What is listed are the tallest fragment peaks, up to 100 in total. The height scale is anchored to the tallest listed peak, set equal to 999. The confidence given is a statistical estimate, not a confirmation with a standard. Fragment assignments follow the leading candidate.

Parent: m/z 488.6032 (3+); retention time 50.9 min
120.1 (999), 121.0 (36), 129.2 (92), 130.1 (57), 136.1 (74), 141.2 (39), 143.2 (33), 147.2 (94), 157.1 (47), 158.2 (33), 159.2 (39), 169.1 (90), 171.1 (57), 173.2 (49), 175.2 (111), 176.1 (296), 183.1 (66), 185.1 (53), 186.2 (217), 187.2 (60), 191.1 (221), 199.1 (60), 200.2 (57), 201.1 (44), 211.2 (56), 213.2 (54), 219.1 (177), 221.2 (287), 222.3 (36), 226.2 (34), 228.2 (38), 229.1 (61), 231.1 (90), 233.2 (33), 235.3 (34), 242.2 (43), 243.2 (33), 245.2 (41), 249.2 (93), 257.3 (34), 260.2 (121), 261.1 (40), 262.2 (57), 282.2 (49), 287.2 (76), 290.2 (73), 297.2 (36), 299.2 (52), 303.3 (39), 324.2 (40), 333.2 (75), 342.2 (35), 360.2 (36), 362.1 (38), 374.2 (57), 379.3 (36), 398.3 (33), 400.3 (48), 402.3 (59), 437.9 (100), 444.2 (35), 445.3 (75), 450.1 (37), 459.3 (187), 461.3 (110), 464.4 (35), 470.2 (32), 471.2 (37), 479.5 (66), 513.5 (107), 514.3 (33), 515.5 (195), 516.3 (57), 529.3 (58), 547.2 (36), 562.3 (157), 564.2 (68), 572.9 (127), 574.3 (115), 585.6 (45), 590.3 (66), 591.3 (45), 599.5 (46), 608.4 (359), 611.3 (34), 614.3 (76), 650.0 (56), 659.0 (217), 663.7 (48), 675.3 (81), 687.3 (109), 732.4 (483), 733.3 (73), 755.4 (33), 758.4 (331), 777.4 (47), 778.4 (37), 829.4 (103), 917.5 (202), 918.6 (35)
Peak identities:
120.1: immonium F
157.1: y1-H2O
175.2: y1
221.2: a2
231.1: b2-H2O or y4²⁺
249.2: b2
262.2: y2
333.2: y3
459.3: y8²⁺
461.3: y4
547.2: b5
562.3: y5
572.9: y10²⁺
608.4: y11²⁺
659.0: y12²⁺
675.3: y6
732.4: y7 or b6
917.5: y8
918.6: y8 isotope
Peptide call: FTANIK(+57.02)GLTQASR (confidence 75%)

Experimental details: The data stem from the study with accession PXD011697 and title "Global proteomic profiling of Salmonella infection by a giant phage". Taxonomy: Salmonella phage SPN3US. The sample: material: cells; medium: M9CA medium with glucose. The protein sample was treated with trypsin for digestion. Instrument of acquisition: Orbitrap Fusion Lumos. Fragment tolerance: 0.5 m/z.